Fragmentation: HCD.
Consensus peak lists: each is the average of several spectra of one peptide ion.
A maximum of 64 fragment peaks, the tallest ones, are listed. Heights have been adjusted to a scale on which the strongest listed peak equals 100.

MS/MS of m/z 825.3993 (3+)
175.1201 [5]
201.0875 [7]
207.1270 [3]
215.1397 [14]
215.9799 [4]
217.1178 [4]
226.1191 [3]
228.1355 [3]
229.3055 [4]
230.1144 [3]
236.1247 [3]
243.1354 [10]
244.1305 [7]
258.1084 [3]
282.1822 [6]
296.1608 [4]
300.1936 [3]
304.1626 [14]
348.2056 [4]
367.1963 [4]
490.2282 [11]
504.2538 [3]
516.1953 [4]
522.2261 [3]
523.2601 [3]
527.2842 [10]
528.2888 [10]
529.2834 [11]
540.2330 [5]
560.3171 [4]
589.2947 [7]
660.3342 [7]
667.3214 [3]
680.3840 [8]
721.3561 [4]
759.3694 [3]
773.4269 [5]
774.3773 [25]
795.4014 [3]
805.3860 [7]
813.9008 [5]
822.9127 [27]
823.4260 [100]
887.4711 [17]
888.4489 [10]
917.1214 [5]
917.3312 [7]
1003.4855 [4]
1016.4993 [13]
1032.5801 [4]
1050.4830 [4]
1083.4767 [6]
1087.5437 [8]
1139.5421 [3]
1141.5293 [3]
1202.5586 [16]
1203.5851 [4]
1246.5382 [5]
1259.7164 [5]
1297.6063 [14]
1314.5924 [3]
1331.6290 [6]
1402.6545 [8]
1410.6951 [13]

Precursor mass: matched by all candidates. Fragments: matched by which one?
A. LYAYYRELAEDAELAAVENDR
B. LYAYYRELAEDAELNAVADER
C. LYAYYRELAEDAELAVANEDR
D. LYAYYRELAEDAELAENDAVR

Selected: B, LYAYYRELAEDAELNAVADER. The number of matched b and y ions is 10 for A, 12 for B, 10 for C and 10 for D.

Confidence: 0.99
Explained peaks: 774.3773 [y7+], 887.4711 [y8+], 1202.5586 [y11+], 304.1626 [y2+], 1016.4993 [y9+], 490.2282 [y4+], 1402.6545 [y13+], 1087.5437 [y10+], 589.2947 [y5+], 660.3342 [y6+], 1331.6290 [y12+], 175.1201 [y1+], 813.9008 [y15-H2O++], 1314.5924 [y12-NH3+], 1141.5293 [b20-H2O++]